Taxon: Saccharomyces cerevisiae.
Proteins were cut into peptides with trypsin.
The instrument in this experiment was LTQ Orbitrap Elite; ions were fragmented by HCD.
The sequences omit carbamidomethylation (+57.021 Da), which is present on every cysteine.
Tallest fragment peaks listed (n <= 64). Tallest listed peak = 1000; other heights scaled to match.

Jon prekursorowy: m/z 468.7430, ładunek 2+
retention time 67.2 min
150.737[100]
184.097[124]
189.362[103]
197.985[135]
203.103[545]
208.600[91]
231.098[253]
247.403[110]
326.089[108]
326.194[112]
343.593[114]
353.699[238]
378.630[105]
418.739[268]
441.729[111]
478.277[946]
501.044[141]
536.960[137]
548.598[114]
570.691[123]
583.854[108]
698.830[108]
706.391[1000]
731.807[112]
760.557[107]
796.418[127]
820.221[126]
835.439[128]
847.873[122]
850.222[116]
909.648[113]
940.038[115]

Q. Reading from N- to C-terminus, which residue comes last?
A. Arginine, symbol R.

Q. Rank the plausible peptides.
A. TEK[Succinyl]GVFR
Assignment confidence: 90%

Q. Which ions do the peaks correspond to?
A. 478.277 y4 | 706.391 y5 | 353.699 y5²⁺ | 835.439 y6 | 231.098 b2 | 203.103 a2

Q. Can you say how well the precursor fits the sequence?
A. theoretical_mz=468.7429; error=+0.2 ppm.